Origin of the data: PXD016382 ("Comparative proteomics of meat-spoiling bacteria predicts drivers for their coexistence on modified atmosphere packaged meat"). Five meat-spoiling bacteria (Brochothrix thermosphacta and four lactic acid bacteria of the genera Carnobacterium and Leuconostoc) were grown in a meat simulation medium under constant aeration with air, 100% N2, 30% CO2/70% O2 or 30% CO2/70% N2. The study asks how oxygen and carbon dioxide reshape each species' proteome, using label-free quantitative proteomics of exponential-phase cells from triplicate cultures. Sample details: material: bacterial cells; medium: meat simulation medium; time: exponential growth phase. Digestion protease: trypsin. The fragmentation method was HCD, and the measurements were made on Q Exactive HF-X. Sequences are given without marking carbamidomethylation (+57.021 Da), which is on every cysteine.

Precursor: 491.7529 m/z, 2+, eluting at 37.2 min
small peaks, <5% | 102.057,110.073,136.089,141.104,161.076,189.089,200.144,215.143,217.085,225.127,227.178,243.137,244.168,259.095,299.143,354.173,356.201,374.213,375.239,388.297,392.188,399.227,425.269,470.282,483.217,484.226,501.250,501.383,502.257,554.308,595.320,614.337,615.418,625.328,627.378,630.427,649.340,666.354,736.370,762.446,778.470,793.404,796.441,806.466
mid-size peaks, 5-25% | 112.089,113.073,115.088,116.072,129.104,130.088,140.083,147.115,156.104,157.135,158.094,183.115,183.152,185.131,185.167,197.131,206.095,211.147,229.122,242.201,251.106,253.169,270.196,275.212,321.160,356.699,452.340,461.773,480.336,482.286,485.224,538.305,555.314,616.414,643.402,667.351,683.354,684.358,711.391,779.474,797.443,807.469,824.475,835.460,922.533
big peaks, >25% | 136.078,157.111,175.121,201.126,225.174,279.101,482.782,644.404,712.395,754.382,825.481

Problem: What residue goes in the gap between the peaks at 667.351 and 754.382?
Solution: The residue mass of serine (S) is 87.032, which matches the gap of 87.031.

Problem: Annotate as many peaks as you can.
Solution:
| m/z | ion |
|---|---|
| 175.121 | y1 |
| 375.239 | y3 |
| 538.305 | y4 |
| 667.351 | y5 |
| 754.382 | y6 |
| 229.122 | b2 |
| 157.111 | y1-H2O |
| 158.094 | y1-NH3 |
| 649.340 | y5-H2O |
| 736.370 | y6-H2O |
| 201.126 | a2 |
| 102.057 | imm E |
| 112.089 | imm R-NH3 |
| 136.078 | imm Y |

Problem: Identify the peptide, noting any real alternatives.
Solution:
  DISEYTVR (99%)
Probable co-eluting peptide: RLPIYYR (2+), giving b2 270.196, b4 480.336, y3 501.250, y4 614.337, b5 643.402, y5 711.391, b6 806.466, y6 824.475